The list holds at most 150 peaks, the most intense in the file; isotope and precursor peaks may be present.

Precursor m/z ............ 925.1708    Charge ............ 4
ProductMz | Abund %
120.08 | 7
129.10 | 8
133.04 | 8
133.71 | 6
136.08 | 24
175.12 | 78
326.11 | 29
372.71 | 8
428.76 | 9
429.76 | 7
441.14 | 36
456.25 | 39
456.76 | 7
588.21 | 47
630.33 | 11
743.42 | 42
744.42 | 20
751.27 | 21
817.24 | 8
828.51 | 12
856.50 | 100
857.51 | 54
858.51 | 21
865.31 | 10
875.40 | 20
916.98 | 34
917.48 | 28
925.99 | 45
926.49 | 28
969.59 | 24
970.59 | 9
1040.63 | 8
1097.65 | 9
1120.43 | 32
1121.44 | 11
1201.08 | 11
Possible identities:
1) RPYGVGLLIAGYDDM[+15.9949]GPHIFQTC[+57.0215]PSANYFDC[+47.9847]R - 35%
2) something else - 65%
Observed mass: 3696.654 Da
Fragment matches:
175.12  y1
326.11  y2
441.14  y3
588.21  y4
751.27  y5
865.31  y6
1120.43  y9
630.33  b6
743.42  b7
856.50  b8
428.76  b8²⁺
969.59  b9
1040.63  b10
1097.65  b11
1201.08  b22-NH3²⁺
828.51  a8
120.08  immonium F
133.04  immonium C(cam)
136.08  immonium Y
744.42  b7 iso1
857.51  b8 iso1
858.51  b8 iso2
970.59  b9 iso1
1121.44  y9 iso1

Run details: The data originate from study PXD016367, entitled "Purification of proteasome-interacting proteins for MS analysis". Organism(s): Homo sapiens. The study screens for proteins that interact with the proteasome in human HCT116 cells. Cells with an endogenous PSMD6-EGFP-3xFLAG knock-in and untagged wild-type cells were formaldehyde cross-linked, and proteasome complexes were affinity-purified with anti-FLAG beads for LC-MS/MS, with wild type as the background control. Formaldehyde cross-linking, lysis with bortezomib, anti-FLAG agarose pull-down, 3xFLAG peptide elution, decrosslinking in LDS buffer, short SDS-PAGE, in-gel trypsin digestion, LC-MS/MS on Q Exactive. Experimental condition: strain: HCT116; material: cells; genotype: PSMD6-EGFP-3xFLAG knock-in (homozygous); treatment: formaldehyde cross-linking 0.2%; extract: anti-FLAG pull-down, FLAG peptide elution. The protein sample was treated with trypsin for digestion. The instrument was Q Exactive, and the fragmentation method was HCD.